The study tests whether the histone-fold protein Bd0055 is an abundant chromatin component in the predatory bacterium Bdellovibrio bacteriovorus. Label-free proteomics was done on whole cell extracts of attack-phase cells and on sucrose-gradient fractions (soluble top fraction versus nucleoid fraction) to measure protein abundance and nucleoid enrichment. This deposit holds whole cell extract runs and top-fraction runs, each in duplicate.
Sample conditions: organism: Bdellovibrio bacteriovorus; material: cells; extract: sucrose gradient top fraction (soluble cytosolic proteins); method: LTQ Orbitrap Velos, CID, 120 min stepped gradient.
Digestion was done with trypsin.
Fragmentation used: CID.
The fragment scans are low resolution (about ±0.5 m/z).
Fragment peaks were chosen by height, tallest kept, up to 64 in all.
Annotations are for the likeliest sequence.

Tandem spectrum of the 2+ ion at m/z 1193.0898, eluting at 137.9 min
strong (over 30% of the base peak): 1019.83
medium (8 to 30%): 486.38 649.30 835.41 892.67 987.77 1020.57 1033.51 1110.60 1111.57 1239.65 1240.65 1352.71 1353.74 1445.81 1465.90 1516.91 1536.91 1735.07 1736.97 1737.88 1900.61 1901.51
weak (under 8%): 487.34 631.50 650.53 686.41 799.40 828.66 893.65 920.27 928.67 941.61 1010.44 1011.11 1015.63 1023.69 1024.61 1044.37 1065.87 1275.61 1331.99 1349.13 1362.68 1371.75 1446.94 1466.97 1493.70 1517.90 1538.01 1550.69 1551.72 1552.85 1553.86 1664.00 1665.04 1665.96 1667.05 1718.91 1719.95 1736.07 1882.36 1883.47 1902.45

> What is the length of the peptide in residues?
22 residues long.

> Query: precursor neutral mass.
From (m/z − 1.00728) × 2 we get 2384.165 Da.

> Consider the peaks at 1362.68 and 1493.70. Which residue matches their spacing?
The two peaks differ by 131.02; this matches methionine (M), residue mass 131.04.

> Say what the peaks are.
486.38 (y4), 487.34 (y4+i), 649.30 (b6 or y5), 835.41 (y7), 892.67 (y8), 893.65 (y8+i), 1015.63 (b10-H2O), 1019.83 (y19²⁺), 1023.69 (y9), 1024.61 (y9+i), 1033.51 (b10), 1110.60 (y10), 1111.57 (y10+i), 1239.65 (y11), 1240.65 (y11+i), 1275.61 (b12), 1352.71 (y12), 1353.74 (y12+i), 1362.68 (b13), 1465.90 (y13), 1466.97 (y13+i), 1493.70 (b14), 1536.91 (y14), 1538.01 (y14+i), 1550.69 (b15), 1551.72 (b15+i), 1665.96 (y15), 1667.05 (y15+i), 1736.97 (y16 or b17)

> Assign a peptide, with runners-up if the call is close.
SFLPGM[+15.9949]AEALIESMGSVYPELK [99%]

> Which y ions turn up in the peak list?
y4, y7, y8, y9, y10, y11, y12, y13, y14, y15 and y19.

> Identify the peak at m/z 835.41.
It is y7 at m/z 835.41: the last 7 residues (SVYPELK), charge 1+.

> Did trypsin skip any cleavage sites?
Zero missed sites.